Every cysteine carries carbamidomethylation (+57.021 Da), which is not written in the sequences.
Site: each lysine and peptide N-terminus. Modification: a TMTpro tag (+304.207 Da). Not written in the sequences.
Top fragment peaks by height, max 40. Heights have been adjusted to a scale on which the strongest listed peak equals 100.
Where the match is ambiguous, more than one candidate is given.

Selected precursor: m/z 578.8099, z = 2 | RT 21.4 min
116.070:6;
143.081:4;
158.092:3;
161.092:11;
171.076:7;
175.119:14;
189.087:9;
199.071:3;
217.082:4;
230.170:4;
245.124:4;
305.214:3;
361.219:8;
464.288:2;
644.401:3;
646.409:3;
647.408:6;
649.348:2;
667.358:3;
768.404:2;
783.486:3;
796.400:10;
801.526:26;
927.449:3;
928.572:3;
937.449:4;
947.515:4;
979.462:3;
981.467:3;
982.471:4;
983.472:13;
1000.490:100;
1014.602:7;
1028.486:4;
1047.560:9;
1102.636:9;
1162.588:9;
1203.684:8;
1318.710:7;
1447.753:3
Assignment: SSSTEVSR
How sure: tentative, 55%
Other possibilities: none
Observed mass: 1155.605 Da
Peaks accounted for:
ion	m/z
y1-NH3	158.092
y1	175.119
y2-NH3	245.124
cleaved tag	305.214
y3	361.219
b4-H2O	649.348
b4	667.358
a5	768.404
b5	796.400

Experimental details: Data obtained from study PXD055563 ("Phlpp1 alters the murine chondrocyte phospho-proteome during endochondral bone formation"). Derived from Mus musculus. Experimental condition: material: chondrocytes; extract: total protein (unenriched); fraction: 02. Digestion was done with trypsin. Mass spectrometer used: Orbitrap Fusion Lumos.